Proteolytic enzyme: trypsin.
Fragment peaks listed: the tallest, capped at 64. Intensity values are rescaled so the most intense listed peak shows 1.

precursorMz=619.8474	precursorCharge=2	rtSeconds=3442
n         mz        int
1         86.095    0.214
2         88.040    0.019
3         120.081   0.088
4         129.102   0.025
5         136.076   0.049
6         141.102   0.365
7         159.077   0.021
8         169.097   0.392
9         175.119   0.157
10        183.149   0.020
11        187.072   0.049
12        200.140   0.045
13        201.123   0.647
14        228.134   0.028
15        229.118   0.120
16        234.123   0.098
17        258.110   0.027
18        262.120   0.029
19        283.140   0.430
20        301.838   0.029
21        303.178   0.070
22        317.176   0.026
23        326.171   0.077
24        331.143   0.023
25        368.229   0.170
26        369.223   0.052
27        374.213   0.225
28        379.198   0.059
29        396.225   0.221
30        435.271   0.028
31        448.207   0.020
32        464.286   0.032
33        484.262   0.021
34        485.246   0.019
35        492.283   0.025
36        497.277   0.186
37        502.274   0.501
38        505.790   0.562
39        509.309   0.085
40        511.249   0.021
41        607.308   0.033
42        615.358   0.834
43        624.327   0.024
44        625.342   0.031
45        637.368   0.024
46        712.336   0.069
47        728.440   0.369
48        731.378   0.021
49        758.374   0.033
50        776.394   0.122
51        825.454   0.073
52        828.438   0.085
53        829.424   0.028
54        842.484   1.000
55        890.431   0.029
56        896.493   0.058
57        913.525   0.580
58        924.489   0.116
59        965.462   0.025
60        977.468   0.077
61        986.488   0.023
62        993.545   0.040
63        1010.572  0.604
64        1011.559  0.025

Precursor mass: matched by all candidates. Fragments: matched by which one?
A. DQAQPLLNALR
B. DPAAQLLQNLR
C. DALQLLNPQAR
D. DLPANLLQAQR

(D)

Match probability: 0.99
Ion assignments:
175.12 → y1
303.18 → y2
374.21 → y3
502.27 → y4
615.36 → y5
728.44 → y6
842.48 → y7
913.53 → y8
1010.57 → y9
505.79 → y9 2+
229.12 → b2
326.17 → b3
511.25 → b5
484.26 → y4-H2O
485.25 → y4-NH3
825.45 → y7-NH3
896.49 → y8-NH3
993.55 → y9-NH3
497.28 → y9-NH3 2+
379.20 → b4-H2O
607.31 → b6-NH3
88.04 → a1
201.12 → a2
141.10 → PA-CO internal
169.10 → PA internal
200.14 → NL-CO internal
228.13 → NL internal
283.14 → PAN internal
396.23 → LPAN internal
509.31 → PANLL internal
637.37 → PANLLQ internal
86.10 → L/I immonium